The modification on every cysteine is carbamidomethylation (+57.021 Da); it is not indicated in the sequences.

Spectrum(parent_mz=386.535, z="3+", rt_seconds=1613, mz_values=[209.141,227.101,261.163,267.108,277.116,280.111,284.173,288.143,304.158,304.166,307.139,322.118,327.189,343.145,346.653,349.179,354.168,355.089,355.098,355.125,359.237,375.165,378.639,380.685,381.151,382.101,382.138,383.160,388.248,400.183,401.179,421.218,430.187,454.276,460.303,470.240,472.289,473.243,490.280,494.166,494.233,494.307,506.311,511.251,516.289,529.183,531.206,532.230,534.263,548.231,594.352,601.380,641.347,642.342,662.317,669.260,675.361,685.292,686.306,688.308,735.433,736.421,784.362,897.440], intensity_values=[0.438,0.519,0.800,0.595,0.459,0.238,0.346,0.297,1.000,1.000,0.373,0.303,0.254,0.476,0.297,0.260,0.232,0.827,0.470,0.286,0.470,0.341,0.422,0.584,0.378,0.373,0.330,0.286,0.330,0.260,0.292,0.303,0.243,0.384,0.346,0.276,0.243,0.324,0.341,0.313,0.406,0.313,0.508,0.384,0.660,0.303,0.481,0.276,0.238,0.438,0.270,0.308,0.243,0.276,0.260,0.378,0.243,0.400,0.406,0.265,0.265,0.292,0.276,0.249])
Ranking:
1. IFLVHEDER: 0.99
Modifications: none; Calculated mass: 1156.5877 Da; Share of listed intensity explained: 18%; Bonds covered: 5 of 8; Source protein: 3-methylmercaptopropionyl-CoA ligase (CCNA_01382, A0A0H3C6D9); Precursor neutral mass: 1156.583 Da; Order taken from the database: I1-F2, E6-D7, E8-R9
Peak identities:
b2	261.163
y2	304.158
y5(2+)	343.145
y3-H2O	401.179
y4-NH3	531.206
y4	548.231
y5	685.292
y6	784.362
y7	897.440

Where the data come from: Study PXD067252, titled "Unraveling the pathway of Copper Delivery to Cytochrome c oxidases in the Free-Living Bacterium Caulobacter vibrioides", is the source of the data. Derived from Caulobacter vibrioides NA1000. Sample conditions: strain: NA1000; material: whole cells. Peptides were generated by digestion with trypsin. Instrument: timsTOF Pro.